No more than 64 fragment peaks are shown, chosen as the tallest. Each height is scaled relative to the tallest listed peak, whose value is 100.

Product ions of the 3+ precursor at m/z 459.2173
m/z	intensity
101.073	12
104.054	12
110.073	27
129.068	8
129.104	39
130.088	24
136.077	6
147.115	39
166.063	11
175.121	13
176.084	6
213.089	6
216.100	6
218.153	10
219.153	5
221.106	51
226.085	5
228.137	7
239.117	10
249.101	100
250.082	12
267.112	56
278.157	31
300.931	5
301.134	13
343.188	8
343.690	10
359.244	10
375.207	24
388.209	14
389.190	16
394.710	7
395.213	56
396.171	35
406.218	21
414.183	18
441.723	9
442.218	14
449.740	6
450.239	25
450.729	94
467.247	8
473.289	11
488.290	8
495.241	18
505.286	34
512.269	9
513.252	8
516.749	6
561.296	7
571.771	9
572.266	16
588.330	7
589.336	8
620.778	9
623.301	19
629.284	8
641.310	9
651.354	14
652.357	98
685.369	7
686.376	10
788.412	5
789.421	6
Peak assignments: 101.073 [imm Q]; 110.073 [imm H]; 136.077 [imm Y]; 175.121 [y1]; 216.100 [b2]; 359.244 [y3]; 394.710 [y6(2+)]; 488.290 [y4]; 516.749 [y8(2+)]; 571.771 [y9-H2O(2+)]; 572.266 [y9-NH3(2+)]; 629.284 [y10-NH3(2+)]; 651.354 [y5]; 788.412 [y6]
Call: TNQDEHYELAR (90%)
Modified residues: none
Elemental formula: C57H86N18O22
Calculated monoisotopic mass: 1374.6164 Da
Mass error: +9.9 ppm
Explained intensity: 12%
Looks chimeric with: EHFVQMK, 2+, precursor 459.73. Ions: 147.115 [y1]; 267.112 [b2]; 278.157 [y2]; 406.218 [y3]; 414.183 [b3]; 505.286 [y4]; 513.252 [b4]; 641.310 [b5]; 652.357 [y5]; 789.421 [y6]

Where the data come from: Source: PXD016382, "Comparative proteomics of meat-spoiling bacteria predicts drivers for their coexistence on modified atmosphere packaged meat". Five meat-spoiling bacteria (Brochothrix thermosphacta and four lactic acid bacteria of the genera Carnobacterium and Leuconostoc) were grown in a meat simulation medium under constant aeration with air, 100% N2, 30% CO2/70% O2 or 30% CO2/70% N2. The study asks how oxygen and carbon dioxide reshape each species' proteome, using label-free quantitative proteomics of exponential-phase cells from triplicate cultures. Recorded for this sample: material: bacterial cells; medium: meat simulation medium; time: exponential growth phase. Enzyme: trypsin. Spectra from Q Exactive HF-X, fragmentation method HCD.